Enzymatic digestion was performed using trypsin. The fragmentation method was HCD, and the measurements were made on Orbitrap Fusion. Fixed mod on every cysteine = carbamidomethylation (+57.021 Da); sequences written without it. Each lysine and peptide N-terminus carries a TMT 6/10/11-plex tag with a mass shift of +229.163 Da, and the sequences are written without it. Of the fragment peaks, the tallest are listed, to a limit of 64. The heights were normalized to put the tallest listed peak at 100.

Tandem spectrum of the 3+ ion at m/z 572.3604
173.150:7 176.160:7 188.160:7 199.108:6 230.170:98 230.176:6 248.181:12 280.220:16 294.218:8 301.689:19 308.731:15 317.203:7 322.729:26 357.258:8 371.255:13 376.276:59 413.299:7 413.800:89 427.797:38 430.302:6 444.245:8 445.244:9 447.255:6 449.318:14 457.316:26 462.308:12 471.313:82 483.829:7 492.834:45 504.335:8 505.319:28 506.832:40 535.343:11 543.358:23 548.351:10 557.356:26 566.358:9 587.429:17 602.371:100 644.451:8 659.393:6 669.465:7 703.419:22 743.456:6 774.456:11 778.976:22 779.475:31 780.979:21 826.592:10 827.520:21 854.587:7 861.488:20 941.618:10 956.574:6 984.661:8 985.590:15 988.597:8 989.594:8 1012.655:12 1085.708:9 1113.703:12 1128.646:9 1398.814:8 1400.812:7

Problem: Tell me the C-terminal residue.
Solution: K (lysine).

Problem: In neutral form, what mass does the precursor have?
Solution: 1714.059 Da, i.e. (m/z − 1.00728) × 3.

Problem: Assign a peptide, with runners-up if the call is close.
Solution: KGPISATPEK, 99%

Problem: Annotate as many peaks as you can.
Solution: 376.276 -> y1, 505.319 -> y2, 602.371 -> y3, 301.689 -> y3^2+, 703.419 -> y4, 774.456 -> y5, 861.488 -> y6, 1128.646 -> y9, 587.429 -> b1, 294.218 -> b1^2+, 644.451 -> b2, 322.729 -> b2^2+, 371.255 -> b3^2+, 854.587 -> b4, 427.797 -> b4^2+, 941.618 -> b5, 471.313 -> b5^2+, 1012.655 -> b6, 506.832 -> b6^2+, 1113.703 -> b7, 557.356 -> b7^2+, 462.308 -> b5-18^2+, 548.351 -> b7-18^2+, 826.592 -> a4, 984.661 -> a6, 1085.708 -> a7, 566.358 -> p-18^3+, 199.108 -> internal TP, 230.170 -> whole tag

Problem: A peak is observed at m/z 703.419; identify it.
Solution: The ion y4 gives the peak at m/z 703.419; it corresponds to the last 4 residues (TPEK), charge 1+.

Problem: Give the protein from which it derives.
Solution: Treacher Collins Franceschetti syndrome 1, homolog (Predicted), isoform CRA_a (Tcof1_predicted, A6IXE0), residues 301 to 310 (other genes whose proteins hold it: 1).

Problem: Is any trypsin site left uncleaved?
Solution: The enzyme failed to cut after K1, giving a count of 1.